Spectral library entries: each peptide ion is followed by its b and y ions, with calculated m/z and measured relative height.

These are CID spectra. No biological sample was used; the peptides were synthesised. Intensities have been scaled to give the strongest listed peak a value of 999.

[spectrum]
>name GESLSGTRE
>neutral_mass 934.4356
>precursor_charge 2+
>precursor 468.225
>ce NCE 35
148.060 (50) <y1> | 187.071 (200) <b2> | 274.103 (150) <b3> | 275.135 (10) <y5++> | 304.162 (100) <y2> | 375.193 (210) <y7++>
387.187 (300) <b4> | 394.698 (210) <b8++> | 405.209 (70) <y3> | 439.714 (80) <y8++> | 462.231 (739) <y4> | 474.219 (40) <b5>
531.241 (100) <b6> | 549.263 (999) <y5> | 632.289 (50) <b7> | 662.347 (150) <y6> | 749.379 (390) <y7> | 788.390 (250) <b8>

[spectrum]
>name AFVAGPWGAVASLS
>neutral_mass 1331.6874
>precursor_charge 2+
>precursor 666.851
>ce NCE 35
219.113 (210) <b2> | 306.166 (210) <y3> | 318.181 (368) <b3> | 377.203 (368) <y4> | 389.218 (579) <b4> | 446.240 (263) <b5>
476.271 (315) <y5> | 543.293 (105) <b6> | 547.309 (158) <y6> | 604.330 (368) <y7> | 729.372 (315) <b7> | 786.393 (105) <b8>
857.430 (368) <b9> | 887.462 (210) <y9> | 944.484 (841) <y10> | 956.499 (894) <b10> | 1015.521 (526) <y11> | 1027.536 (999) <b11>
1114.568 (421) <b12>

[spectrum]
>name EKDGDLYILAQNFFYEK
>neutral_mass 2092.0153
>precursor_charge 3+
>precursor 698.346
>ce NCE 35
258.145 (50) <b2> | 273.114 (50) <b5++> | 276.155 (60) <y2> | 293.647 (20) <y4++> | 329.656 (40) <b6++> | 367.181 (20) <y5++>
373.172 (70) <b3> | 411.187 (70) <b7++> | 424.203 (30) <y6++> | 430.193 (30) <b4> | 439.219 (350) <y3> | 467.729 (160) <b8++>
488.232 (130) <y7++> | 523.751 (160) <y8++> | 524.271 (380) <b9++> | 545.220 (120) <b5> | 559.790 (380) <b10++> | 580.293 (370) <y9++>
586.287 (320) <y4> | 623.819 (340) <b11++> | 636.835 (100) <y10++> | 658.304 (90) <b6> | 680.841 (999) <b12++> | 718.366 (50) <y11++>
733.356 (260) <y5> | 754.375 (230) <b13++> | 774.909 (60) <y12++> | 821.368 (150) <b7> | 827.909 (420) <b14++> | 832.422 (30) <y13++>
847.398 (470) <y6> | 860.933 (30) <y14++> | 909.441 (250) <b15++> | 918.446 (70) <y15++> | 934.452 (380) <b8> | 973.962 (410) <b16++>
975.457 (739) <y7> | 982.494 (80) <y16++> | 1046.494 (500) <y8> | 1047.536 (350) <b9> | 1118.573 (90) <b10> | 1159.578 (170) <y9>
1272.662 (10) <y10>

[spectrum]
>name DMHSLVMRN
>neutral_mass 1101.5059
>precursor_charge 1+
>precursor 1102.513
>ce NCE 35
384.134 (20) <b3> | 471.166 (20) <b4> | 584.250 (40) <b5> | 683.318 (130) <b6> | 719.387 (10) <y6> | 814.359 (60) <b7>
856.446 (40) <y7> | 970.460 (480) <b8> | 987.486 (999) <y8>